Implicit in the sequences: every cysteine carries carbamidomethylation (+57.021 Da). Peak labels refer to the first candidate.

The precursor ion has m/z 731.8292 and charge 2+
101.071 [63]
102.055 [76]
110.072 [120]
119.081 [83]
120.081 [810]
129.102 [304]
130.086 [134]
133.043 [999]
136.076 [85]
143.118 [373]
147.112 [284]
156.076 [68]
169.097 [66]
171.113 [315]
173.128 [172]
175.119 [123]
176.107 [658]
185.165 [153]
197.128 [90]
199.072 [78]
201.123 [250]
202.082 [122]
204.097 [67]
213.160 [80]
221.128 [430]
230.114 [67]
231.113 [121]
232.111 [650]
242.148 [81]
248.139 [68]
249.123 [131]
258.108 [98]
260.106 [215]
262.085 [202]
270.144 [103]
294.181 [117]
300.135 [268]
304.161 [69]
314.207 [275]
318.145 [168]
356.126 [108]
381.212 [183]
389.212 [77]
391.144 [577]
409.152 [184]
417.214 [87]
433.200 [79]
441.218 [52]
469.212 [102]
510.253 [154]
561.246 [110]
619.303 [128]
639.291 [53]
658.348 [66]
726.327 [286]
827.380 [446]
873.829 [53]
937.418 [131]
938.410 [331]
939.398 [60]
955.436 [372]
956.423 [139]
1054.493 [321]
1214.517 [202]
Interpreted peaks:
101.071,imm. Q
102.055,imm. E
120.081,imm. F
129.102,y1-H2O
130.086,y1-NH3
133.043,imm. C(cam)
147.112,y1
221.128,a2
230.114,internal QT
231.113,b2-H2O
232.111,internal CV-CO
249.123,b2
260.106,internal CV
262.085,internal TC
294.181,y2
381.212,y3
391.144,b3-H2O
409.152,b3
469.212,y8-H2O++
510.253,y4
639.291,y5
726.327,y6
827.380,y7
937.418,y8-H2O
938.410,y8-NH3
955.436,y8
1054.493,y9
1214.517,y10
Peptide matches:
  FTCVQTSEESFK, probability 99%
Mods: only the fixed ones; Formula: C63H95N15O23S; Precursor mass error: -0.5 ppm; Bonds covered: 10 of 11; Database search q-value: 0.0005; Protein: Acetyl-CoA carboxylase (DASC09_011690, A0AAV5QGQ6); Protein positions: 625-636; Neutral mass: 1461.644 Da; Order not shown by the fragments: F1-T2

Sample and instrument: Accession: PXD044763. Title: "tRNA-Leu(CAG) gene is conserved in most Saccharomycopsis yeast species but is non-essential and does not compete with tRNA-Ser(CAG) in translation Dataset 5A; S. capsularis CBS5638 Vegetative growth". The biological source of the sample is Saccharomycopsis capsularis. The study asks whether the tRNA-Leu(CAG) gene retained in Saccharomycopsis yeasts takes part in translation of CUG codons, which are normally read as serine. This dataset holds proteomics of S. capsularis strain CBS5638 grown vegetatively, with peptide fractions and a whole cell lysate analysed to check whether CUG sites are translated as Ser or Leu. Sample conditions: strain: CBS5638; material: cells; time: 3 days (vegetative growth); medium: YPD agar. Enzyme: trypsin. MS/MS acquired on Q Exactive. Where isotope peaks gave a fragment's charge, it was converted to its singly charged m/z.